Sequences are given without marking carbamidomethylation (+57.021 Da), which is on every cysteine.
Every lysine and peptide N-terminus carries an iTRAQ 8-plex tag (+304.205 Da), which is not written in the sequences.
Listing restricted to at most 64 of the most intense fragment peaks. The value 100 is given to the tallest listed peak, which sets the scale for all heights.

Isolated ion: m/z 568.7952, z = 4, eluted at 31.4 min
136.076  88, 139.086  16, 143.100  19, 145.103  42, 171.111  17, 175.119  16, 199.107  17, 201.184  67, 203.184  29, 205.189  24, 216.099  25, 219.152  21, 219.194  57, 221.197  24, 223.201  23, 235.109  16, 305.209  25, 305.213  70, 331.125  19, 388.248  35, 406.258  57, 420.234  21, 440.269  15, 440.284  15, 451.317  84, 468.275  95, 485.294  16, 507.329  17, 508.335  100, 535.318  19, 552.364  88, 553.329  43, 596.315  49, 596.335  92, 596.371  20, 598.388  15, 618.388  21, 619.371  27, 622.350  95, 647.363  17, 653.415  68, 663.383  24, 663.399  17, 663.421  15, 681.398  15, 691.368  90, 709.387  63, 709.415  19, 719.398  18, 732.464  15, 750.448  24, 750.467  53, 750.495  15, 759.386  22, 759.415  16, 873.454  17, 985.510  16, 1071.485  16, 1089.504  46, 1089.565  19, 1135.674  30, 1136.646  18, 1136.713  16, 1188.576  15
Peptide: YQYNTDVVFDSQGK
Match confidence: confident, 99%
Next best: nothing close
Mods: only the fixed ones; Molecular formula: C88[13C]14H154N24[15N]2O32; Calculated monoisotopic mass: 2271.1633 Da; Explained intensity: 35%; Protein's organism: Felis catus; Observed mass: 2271.152 Da; Stretches of unproven order: T5-D6, F9-Q12
Marked peaks:
136.076  88 = imm. Y, 139.086  16 = ?, 143.100  19 = ?, 145.103  42 = ?, 171.111  17 = ?, 175.119  16 = ?, 199.107  17 = ?, 201.184  67 = ?, 203.184  29 = ?, 205.189  24 = ?, 216.099  25 = ?, 219.152  21 = ?, 219.194  57 = ?, 221.197  24 = ?, 223.201  23 = ?, 235.109  16 = ?, 305.209  25 = tag ion, 305.213  70 = ?, 331.125  19 = int NTD, 388.248  35 = ?, 406.258  57 = ?, 420.234  21 = ?, 440.269  15 = ?, 440.284  15 = a1, 451.317  84 = y1, 468.275  95 = b1, 485.294  16 = ?, 507.329  17 = ?, 508.335  100 = y2, 535.318  19 = ?, 552.364  88 = ?, 553.329  43 = ?, 596.315  49 = ?, 596.335  92 = b2, 596.371  20 = ?, 598.388  15 = ?, 618.388  21 = ?, 619.371  27 = y3-NH3, 622.350  95 = ?, 647.363  17 = ?, 653.415  68 = ?, 663.383  24 = ?, 663.399  17 = ?, 663.421  15 = ?, 681.398  15 = ?, 691.368  90 = y10-H2O^2, 709.387  63 = ?, 709.415  19 = ?, 719.398  18 = ?, 732.464  15 = ?, 750.448  24 = ?, 750.467  53 = ?, 750.495  15 = ?, 759.386  22 = b3, 759.415  16 = ?, 873.454  17 = b4, 985.510  16 = y6, 1071.485  16 = b6-H2O, 1089.504  46 = b6, 1089.565  19 = ?, 1135.674  30 = ?, 1136.646  18 = ?, 1136.713  16 = ?, 1188.576  15 = b7

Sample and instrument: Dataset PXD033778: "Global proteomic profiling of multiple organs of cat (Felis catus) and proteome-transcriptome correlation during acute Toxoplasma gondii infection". The sample originates from Felis catus. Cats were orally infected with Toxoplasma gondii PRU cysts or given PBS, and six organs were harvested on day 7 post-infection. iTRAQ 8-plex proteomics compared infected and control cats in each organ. Experimental condition: time: 7 days post-infection. Proteolysis: trypsin. Measured on TripleTOF 5600.